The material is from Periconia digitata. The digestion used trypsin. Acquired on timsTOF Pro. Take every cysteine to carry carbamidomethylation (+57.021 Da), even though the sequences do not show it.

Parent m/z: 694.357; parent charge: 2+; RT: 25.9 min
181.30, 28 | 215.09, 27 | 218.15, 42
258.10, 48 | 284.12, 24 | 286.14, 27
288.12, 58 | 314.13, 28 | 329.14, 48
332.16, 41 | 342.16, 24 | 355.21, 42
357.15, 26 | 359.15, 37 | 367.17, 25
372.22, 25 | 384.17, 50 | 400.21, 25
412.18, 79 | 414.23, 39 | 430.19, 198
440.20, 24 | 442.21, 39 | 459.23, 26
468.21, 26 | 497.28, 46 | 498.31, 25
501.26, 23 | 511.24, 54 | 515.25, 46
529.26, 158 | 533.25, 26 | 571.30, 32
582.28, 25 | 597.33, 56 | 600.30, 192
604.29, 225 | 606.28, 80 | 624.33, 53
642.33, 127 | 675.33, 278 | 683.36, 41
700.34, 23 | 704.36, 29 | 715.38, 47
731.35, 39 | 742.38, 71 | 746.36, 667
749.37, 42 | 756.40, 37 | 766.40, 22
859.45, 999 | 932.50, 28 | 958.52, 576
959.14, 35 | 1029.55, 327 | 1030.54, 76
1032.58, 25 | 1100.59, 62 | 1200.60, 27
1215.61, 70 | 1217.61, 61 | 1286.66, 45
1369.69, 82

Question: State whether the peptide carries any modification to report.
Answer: The answer is no.

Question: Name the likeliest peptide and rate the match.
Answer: TADAAVLAAAEADAK
Confidence in the match: 0.99

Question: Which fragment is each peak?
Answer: 859.45 y9 | 746.36 y8 | 958.52 y10 | 1029.55 y11 | 675.33 y7 | 604.29 y6 | 430.19 b5 | 529.26 b6 | 642.33 b7 | 412.18 b5-H2O | 1215.61 y13 | 1100.59 y12 | 288.12 b3 | 511.24 b6-H2O | 624.33 b7-H2O | 329.14 internal ADAA | 515.25 y5-H2O | 1286.66 y14 | 218.15 y2 | 359.15 b4 | 533.25 y5 | 501.26 a6 | 766.40 b9-H2O

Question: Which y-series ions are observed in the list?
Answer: y2, y5, y6, y7, y8, y9, y10, y11, y12, y13 and y14.

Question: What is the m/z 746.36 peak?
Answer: The peak at m/z 746.36 is assigned to y8, which represents the last 8 residues (AAAEADAK), charge 1+.